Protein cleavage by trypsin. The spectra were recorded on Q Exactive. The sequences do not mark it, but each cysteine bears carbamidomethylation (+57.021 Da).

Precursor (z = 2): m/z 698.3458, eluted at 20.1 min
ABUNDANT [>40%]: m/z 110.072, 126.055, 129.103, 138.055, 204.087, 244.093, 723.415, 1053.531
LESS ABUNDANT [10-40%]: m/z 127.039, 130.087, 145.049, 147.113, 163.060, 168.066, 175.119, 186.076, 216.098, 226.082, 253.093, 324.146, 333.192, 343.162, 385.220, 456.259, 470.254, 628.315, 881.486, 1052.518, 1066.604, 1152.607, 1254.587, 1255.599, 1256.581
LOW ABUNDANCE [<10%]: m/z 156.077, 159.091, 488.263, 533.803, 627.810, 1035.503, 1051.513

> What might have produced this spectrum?
1) NEVGDSAPAVAHTK - 0.99

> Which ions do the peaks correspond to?
110.072 (immonium H), 129.103 (y1-H2O), 244.093 (b2), 1053.531 (y11), 723.415 (y7), 216.098 (a2), 343.162 (b3), 147.113 (y1), 130.087 (y1-NH3), 456.259 (y4), 385.220 (y3), 226.082 (b2-H2O), 1152.607 (y12), 881.486 (y9)

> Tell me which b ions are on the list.
b2 and b3.

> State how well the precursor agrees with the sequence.
The m/z calculates to 698.3468, so the error is -1.4 ppm.